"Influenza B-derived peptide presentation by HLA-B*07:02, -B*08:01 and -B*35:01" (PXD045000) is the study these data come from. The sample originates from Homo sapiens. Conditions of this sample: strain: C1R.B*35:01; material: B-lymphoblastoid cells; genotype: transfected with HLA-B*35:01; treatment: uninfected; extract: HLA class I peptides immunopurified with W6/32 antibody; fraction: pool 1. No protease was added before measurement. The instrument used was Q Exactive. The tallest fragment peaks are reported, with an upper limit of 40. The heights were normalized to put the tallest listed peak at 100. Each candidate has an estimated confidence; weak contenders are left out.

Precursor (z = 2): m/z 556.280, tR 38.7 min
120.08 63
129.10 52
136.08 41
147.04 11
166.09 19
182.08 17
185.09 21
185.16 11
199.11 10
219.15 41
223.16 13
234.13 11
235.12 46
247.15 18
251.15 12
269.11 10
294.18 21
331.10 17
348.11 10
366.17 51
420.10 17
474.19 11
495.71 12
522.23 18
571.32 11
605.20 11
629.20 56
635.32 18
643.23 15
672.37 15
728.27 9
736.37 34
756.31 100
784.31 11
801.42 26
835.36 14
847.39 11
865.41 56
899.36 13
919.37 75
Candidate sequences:
  VFETLEARM(+15.99), 99%
Calculated monoisotopic mass: 1110.5379 Da
Explained intensity: 28%
Backbone bonds with an ion: 4 of 8
Protein: Nuclear factor NF-kappa-B p105 subunit (NFKB1, P19838)
Protein positions: 149-157
Protein's organism: Homo sapiens
Observed mass: 1110.545 Da
Order not fixed by the main ion series: V1-F2, E6-M9
Annotated peaks: 120.08 immonium F, 219.15 a(2), 247.15 b(2), 522.23 y(4), 571.32 y(5)-CH4SO, 635.32 y(5), 672.37 y(6)-CH4SO, 736.37 y(6), 847.39 y(7)-H2O, 865.41 y(7)